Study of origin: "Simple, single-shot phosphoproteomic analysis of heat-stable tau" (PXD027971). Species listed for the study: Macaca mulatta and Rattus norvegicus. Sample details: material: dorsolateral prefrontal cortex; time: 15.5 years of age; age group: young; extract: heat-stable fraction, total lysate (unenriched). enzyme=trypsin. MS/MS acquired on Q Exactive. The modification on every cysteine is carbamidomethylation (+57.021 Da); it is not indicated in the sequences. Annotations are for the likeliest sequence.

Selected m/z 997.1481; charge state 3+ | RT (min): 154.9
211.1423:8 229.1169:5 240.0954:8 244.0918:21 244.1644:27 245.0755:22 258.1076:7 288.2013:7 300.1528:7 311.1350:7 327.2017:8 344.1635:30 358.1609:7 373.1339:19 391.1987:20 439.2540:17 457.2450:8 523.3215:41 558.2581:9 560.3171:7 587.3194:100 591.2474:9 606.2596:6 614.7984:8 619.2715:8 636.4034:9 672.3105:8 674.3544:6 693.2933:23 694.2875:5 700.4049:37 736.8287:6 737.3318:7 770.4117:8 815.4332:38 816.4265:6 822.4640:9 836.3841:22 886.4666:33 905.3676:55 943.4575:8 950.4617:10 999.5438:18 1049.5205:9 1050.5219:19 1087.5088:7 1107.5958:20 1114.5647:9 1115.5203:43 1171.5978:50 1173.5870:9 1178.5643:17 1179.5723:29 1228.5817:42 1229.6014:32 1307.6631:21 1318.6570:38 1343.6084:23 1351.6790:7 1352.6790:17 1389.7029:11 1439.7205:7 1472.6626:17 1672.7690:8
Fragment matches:
ion	m/z
y2 +PK	244.1644
y3 +M(ox)	391.1987
y5 +PV	587.3194
y6 +L	700.4049
y7 +D	815.4332
y8 +A	886.4666
y9 +L	999.5438
y10 +D	1114.5647
y11 +G	1171.5978
y12 +F	1318.6570
y13 +A	1389.7029
b3 +N(deam)GA	244.0918
b7	606.2596
b8 +S	693.2933
b10 +PD	905.3676
b12 +PL	1115.5203
b12(2+)	558.2581
b13 +L	1228.5817
b13(2+)	614.7984
b14 +D	1343.6084
b14(2+)	672.3105
b15 +E	1472.6626
b15(2+)	736.8287
b17(2+) +QA	836.3841
y3-CH4SO	327.2017
y5-CH4SO	523.3215
y6-CH4SO	636.4034
y8-CH4SO	822.4640
y11-CH4SO	1107.5958
a12	1087.5088
internal-PL	211.1423
internal-LD	229.1169
internal-EQ-H2O	240.0954
internal-DE	245.0755
internal-EQ	258.1076
internal-DLA	300.1528
internal-PVM(ox)	344.1635
internal-LDE	358.1609
internal-DEQ	373.1339
internal-DPLL	439.2540
internal-LPVM(ox)	457.2450
b15(2+) iso1	737.3318
Putative peptide: N(deam)GAAGPHSPDPLLDEQAFGDLADLPVM(ox)PK (95%)
Precursor mass error: +1.7 ppm; Share of listed intensity explained: 78%; Taxon: Macaca mulatta; Order taken from the database: N1-A3, A4-H7, P9-D10, P11-L12, P25-V26, P28-K29